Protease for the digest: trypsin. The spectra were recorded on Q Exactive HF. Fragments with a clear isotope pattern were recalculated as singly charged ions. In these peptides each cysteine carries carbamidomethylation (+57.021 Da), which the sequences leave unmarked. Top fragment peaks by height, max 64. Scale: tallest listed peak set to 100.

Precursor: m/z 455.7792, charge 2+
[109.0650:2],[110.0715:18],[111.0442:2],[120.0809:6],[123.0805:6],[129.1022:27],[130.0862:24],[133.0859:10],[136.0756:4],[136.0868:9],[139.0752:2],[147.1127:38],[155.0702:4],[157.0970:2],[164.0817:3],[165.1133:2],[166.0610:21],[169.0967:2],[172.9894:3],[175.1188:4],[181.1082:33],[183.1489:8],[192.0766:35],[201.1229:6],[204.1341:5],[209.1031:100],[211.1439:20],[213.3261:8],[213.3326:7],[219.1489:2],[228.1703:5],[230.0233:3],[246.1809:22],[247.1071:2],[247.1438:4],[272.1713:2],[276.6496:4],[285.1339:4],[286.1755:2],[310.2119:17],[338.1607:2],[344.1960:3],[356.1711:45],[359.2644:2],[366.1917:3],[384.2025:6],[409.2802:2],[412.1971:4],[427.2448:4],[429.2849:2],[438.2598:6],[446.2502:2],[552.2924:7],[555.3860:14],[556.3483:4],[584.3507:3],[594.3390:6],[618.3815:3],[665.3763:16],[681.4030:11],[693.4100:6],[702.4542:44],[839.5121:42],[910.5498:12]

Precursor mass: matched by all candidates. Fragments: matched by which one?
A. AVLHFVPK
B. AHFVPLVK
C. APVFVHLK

Choice B, AHFVPLVK. The matched b and y ions number 2 for A, 11 for B and 3 for C.

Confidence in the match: 99%
Interpreted peaks:
147.1127 → y1
246.1809 → y2
359.2644 → y3
555.3860 → y5
702.4542 → y6
839.5121 → y7
209.1031 → b2
356.1711 → b3
552.2924 → b5
276.6496 → b5++
665.3763 → b6
129.1022 → y1-H2O
130.0862 → y1-NH3
228.1703 → y2-H2O
338.1607 → b3-H2O
181.1082 → a2
910.5498 → precursor
183.1489 → internal PL-CO
211.1439 → internal PL
219.1489 → internal FV-CO
247.1438 → internal FV
285.1339 → internal HF
310.2119 → internal VPL
344.1960 → internal FVP
384.2025 → internal HFV
409.2802 → internal VPLV
110.0715 → immonium H
120.0809 → immonium F